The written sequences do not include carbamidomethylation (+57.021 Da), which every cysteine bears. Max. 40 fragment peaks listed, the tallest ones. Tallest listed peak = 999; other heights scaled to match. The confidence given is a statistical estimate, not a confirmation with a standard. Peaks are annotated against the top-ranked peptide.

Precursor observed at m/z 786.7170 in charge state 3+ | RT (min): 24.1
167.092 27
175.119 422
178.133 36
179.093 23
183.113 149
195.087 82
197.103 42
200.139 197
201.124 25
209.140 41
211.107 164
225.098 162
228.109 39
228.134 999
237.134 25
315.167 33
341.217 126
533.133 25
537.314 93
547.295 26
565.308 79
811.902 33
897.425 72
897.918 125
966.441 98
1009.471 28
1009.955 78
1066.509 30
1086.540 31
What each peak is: y_1 at 175.119; y_15(2+) at 897.425; y_17(2+) at 1009.471; b_2 at 228.134; b_3 at 341.217; b_5 at 565.308; b_10 at 1086.540; b_2-NH3 at 211.107; b_5-H2O at 547.295; a_2 at 200.139; a_5 at 537.314; int HG-CO at 167.092; int LS-H2O at 183.113; int HG at 195.087; int SH-CO at 197.103; int LS at 201.124; int VH-CO at 209.140; int SH at 225.098; int VH at 237.134; int NLS at 315.167
Suggested sequence: LNLSHGDYSVHENNYANVRR (confidence 90%)
Modified residues: none
Chemical formula: C100H152N34O33
Calculated monoisotopic mass: 2357.1261 Da
Share of listed intensity explained: 85%
Backbone bonds with an ion: 5 of 19
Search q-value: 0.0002
Measured neutral mass: 2357.129 Da
Residues whose order the peaks leave open: L1-N2, S4-H5, G6-V10, H11-R19

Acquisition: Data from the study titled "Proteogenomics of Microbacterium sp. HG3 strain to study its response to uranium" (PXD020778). The sample is from Microbacterium sp. The sample: strain: HG3. Digestion protease: trypsin. Measured on Q Exactive HF.